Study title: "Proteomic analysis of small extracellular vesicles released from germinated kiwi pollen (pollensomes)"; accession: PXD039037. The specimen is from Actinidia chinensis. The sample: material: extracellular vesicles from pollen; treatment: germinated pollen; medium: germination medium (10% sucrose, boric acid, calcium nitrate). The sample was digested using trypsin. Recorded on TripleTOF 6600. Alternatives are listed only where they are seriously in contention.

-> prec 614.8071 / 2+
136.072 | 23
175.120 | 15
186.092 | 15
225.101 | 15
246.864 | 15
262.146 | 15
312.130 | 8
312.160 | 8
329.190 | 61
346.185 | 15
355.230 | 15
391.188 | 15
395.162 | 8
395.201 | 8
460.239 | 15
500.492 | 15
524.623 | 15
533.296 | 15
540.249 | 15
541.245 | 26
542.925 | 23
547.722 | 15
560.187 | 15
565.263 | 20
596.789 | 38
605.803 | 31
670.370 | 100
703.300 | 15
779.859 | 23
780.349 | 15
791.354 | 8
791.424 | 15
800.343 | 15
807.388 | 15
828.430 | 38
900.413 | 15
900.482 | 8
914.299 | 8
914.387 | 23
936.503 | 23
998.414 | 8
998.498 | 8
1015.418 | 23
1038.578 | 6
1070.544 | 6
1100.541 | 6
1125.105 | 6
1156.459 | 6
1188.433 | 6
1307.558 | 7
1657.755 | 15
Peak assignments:
175.120,y1
329.190,y3
460.239,y4
670.370,y6
828.430,y8
1100.541,y11
900.413,b10
312.160,y3-17
605.803,p-18^2
Proposed sequence: AGSGQGTPLMPGR
P(correct): 99%
Molecular formula: C50H85N17O17S; Monoisotopic mass: 1227.6030 Da; Explained intensity: 32%; Bonds covered: 6 of 12; Source protein: glucan endo-1,3-beta-D-glucosidase (CEY00_Acc27714, A0A2R6PLA2); Measured neutral mass: 1227.600 Da